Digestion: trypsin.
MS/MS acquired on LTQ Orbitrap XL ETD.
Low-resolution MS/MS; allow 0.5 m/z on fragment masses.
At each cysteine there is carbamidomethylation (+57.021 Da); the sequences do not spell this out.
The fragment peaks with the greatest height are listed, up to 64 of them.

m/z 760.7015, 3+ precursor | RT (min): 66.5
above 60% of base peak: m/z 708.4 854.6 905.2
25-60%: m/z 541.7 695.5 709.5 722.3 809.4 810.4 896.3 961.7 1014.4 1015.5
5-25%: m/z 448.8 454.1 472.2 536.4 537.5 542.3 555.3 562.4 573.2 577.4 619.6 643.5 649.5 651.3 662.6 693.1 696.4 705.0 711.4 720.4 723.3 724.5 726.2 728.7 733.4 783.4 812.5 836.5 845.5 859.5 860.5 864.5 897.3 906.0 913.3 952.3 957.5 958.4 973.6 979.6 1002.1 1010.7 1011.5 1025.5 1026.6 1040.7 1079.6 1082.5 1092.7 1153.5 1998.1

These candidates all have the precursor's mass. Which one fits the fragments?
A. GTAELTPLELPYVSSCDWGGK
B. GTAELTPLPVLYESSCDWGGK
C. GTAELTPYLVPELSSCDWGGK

Option: B; peptide: GTAELTPLPVLYESSCDWGGK. Matching b and y ions: 12 for A, 15 for B and 11 for C.

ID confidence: 99%
Annotated peaks: {"y8++": 448.8, "b5-H2O+": 454.1, "b5+": 472.2, "b6-H2O+": 555.3, "b6+": 573.2, "b12-H2O++": 619.6, "y11++": 651.3, "b13++": 693.1, "y6+": 722.3, "y6+ iso1": 723.3, "b8+": 783.4, "y7+": 809.4, "y7+ iso1": 810.4, "y15-H2O++": 845.5, "y15++": 854.6, "y8+": 896.3, "y8+ iso1": 897.3, "y16++": 905.2, "y17++": 961.7, "b10+": 979.6, "b18++": 1010.7, "y9+": 1025.5, "b11+": 1092.7}